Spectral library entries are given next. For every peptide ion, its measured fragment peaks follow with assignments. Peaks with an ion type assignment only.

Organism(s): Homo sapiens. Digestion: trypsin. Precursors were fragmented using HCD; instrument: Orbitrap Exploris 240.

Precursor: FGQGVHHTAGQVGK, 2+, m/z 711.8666
120.081/26.18 [immonium F] 129.103/45.56 [y1-H2O] 130.086/15.29 [y1-NH3] 147.113/38.46 [y1] 186.124/24.52 [y2-H2O] 204.134/100.00 [y2]
303.204/38.30 [y3] 333.155/22.48 [b3] 390.178/14.27 [b4] 467.742/15.70 [y9++] 496.748/18.25 [b10++] 545.792/20.97 [y11++]
559.320/27.77 [y6] 560.765/63.06 [b11++] 598.306/16.07 [a6] 601.303/19.51 [b12-H2O++] 626.307/25.80 [b6] 638.332/34.45 [y13++]
638.825/33.54 [b13++] 660.368/43.27 [y7] 702.859/25.15 [prec-H2O++] 703.357/42.51 [prec-NH3++] 763.358/31.58 [b7] 779.423/19.33 [y8-H2O]
797.426/56.07 [y8] 864.419/15.32 [b8] 934.486/57.89 [y9] 992.461/19.60 [b10] 1090.563/19.71 [y11] 1120.531/65.29 [b11]
1219.605/31.83 [b12]
Certainty: 98%